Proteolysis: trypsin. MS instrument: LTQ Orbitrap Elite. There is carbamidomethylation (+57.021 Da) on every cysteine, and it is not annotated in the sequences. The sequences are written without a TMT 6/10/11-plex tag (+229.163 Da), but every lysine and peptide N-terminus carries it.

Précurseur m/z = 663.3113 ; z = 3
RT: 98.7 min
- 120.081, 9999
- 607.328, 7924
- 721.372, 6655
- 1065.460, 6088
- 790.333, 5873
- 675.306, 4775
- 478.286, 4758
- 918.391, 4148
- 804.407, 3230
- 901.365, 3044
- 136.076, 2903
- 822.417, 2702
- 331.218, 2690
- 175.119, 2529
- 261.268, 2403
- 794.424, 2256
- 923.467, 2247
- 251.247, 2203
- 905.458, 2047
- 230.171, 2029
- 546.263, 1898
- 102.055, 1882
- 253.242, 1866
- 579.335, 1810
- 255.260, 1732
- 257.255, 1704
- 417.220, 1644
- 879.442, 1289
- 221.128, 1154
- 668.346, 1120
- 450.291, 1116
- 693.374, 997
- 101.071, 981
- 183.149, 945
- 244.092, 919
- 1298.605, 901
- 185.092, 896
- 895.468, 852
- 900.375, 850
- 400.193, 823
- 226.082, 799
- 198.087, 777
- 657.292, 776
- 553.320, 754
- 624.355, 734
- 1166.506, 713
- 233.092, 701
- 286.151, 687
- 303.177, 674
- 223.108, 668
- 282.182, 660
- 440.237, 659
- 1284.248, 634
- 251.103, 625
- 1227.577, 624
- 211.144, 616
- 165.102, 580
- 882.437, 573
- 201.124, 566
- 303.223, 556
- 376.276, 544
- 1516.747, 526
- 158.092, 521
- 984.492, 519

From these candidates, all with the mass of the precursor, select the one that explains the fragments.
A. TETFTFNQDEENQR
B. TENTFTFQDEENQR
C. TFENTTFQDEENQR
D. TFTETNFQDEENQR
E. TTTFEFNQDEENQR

C, i.e. TFENTTFQDEENQR.

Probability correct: 0.99
Annotation: Q immonium 101.071 | E immonium 102.055 | F immonium 120.081 | y1-NH3 158.092 | y1 175.119 | internal-EN-H2O 226.082 | intact tag 230.171 | internal-EN 244.092 | y2-NH3 286.151 | y2 303.177 | a1 303.223 | b1 331.218 | y3-NH3 400.193 | y3 417.220 | a2 450.291 | b2 478.286 | y4 546.263 | a3 579.335 | b3 607.328 | y5-H2O 657.292 | y5 675.306 | a4 693.374 | b4 721.372 | y6 790.333 | a5 794.424 | b5-H2O 804.407 | b5 822.417 | a6 895.468 | y7-H2O 900.375 | y7-NH3 901.365 | b6-H2O 905.458 | y7 918.391 | b6 923.467 | y8 1065.460 | y9 1166.506